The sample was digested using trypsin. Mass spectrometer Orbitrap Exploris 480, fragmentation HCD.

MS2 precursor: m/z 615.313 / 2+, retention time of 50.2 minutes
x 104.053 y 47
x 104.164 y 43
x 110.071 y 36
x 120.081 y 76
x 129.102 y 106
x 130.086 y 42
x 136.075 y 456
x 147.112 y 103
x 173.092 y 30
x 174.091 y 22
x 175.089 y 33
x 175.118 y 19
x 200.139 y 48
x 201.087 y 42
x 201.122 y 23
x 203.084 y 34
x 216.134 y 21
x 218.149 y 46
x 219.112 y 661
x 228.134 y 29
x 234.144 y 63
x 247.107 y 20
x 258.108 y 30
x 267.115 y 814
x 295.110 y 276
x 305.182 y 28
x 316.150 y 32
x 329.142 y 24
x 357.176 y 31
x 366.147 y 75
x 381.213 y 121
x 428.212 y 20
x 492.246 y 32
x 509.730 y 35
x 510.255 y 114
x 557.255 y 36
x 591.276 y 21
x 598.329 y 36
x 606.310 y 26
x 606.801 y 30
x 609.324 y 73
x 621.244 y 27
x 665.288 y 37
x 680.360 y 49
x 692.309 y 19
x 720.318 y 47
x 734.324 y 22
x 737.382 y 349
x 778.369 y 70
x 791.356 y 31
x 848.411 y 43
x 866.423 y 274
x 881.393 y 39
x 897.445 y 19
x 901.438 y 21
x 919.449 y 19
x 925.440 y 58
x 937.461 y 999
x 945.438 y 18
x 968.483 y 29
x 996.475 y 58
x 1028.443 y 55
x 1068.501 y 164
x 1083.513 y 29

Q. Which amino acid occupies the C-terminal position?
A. Lysine (K)

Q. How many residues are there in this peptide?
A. It has 10 residues.

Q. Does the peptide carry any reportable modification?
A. None.

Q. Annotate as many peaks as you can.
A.
136.075 imm Y
129.102 y1-H2O
147.112 y1
120.081 imm F
778.369 b6
234.144 y2
925.440 b7
996.475 b8
130.086 y1-NH3
665.288 b5
606.801 parent-NH3++
968.483 a8
1083.513 b9
305.182 y3
606.310 parent-H2O++
216.134 y2-H2O
897.445 a7

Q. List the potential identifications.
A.
  RYDTELFASK (near certain, 99%)
Further peaks fit a co-eluting peptide: YMAEGAVEYAK (2+), giving y2 218.149, b2 295.110, b3 366.147, y3 381.213, y4 510.255, y5 609.324, y6 680.360, y7 737.382, y8 866.423, y9 937.461, y10 1068.501